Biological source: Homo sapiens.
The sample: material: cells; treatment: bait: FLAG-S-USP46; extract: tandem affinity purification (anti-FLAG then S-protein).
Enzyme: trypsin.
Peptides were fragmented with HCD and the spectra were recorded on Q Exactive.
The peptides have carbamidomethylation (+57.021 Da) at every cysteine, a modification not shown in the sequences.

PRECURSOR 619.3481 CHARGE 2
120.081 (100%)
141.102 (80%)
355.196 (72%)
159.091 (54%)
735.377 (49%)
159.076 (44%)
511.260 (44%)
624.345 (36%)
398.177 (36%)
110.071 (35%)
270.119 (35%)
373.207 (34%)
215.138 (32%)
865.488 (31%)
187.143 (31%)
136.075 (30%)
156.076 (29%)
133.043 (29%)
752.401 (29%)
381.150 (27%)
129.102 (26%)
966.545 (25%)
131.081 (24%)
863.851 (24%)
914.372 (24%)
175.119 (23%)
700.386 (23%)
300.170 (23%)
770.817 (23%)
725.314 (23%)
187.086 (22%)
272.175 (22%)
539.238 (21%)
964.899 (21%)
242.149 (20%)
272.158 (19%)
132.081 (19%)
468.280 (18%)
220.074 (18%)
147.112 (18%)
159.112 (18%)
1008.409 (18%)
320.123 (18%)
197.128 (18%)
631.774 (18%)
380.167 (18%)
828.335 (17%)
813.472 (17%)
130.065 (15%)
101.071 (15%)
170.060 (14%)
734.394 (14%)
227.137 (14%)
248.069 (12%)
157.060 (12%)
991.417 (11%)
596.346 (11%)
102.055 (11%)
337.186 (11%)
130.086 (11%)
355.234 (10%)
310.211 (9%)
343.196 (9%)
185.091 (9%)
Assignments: {"y1 +H": 156.08, "y2 +N": 270.12, "y3 +Q": 398.18, "y4 +I": 511.26, "y5 +L": 624.35, "y6 +Q": 752.40, "y7 +I": 865.49, "b2 +SA": 159.08, "b3 +L": 272.16, "b4 +T": 373.21, "y3-H2O": 380.17, "y3-NH3": 381.15, "y6-NH3": 735.38, "b4-H2O": 355.20, "b5-H2O": 468.28, "a2": 131.08, "internal TIQ": 343.20, "internal IQL": 355.23, "imm(Q)": 101.07, "imm(H)": 110.07}
Sequences that fit:
  SALTIQLIQNH	99%
Modifications: none; Chemical formula: C54H92N16O17; Neutral mass: 1236.682 Da; Cleavage: one end was not made by the enzyme; Order not fixed by the main ion series: S1-A2